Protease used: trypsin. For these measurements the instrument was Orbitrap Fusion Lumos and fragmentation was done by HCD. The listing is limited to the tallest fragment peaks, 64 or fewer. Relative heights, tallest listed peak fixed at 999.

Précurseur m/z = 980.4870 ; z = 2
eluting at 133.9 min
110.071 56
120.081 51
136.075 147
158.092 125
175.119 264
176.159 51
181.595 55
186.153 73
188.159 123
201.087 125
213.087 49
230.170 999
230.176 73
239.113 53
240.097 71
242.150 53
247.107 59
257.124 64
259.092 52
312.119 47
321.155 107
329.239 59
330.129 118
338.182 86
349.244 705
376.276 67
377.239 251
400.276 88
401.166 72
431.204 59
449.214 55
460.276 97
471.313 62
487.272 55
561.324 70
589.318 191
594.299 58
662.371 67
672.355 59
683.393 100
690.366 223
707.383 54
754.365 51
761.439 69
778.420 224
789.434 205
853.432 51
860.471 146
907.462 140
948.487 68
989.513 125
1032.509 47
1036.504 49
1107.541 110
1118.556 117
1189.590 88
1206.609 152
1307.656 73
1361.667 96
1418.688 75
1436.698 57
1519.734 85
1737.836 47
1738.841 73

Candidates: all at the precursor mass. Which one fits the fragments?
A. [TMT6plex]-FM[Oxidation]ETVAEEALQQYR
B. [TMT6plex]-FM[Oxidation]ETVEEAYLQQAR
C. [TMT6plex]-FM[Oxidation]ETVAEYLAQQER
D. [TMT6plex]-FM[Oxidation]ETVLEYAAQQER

Which one? A, [TMT6plex]-FM[Oxidation]ETVAEEALQQYR.

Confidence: very high
Labelled peaks: intact tag (230.170); a_1 (349.244); y_1 (175.119); b_1 (377.239); y_6 (778.420); b_4-CH4SO (690.366); b_5-CH4SO (789.434); b_3-CH4SO (589.318); y_10 (1206.609); imm(Y) (136.075); b_6-CH4SO (860.471); y_7 (907.462); b_7-CH4SO (989.513); y_1-NH3 (158.092); internal AE (201.087); internal AEE (330.129); b_8-CH4SO (1118.556); y_9 (1107.541); y_2-NH3 (321.155); b_2-CH4SO (460.276); y_10-NH3 (1189.590); y_2 (338.182); y_13-CH4SO (1519.734); y_12-H2O (1418.688); y_11 (1307.656); internal AEEA (401.166); p-CH4SO²⁺ (948.487); internal QQ (257.124); y_4 (594.299); y_12 (1436.698); y_3-NH3 (449.214); y_5 (707.383); internal LQ (242.150); internal EE (259.092); b_4 (754.365); imm(F) (120.081); b_5 (853.432); y_8 (1036.504); internal AEE-H2O (312.119)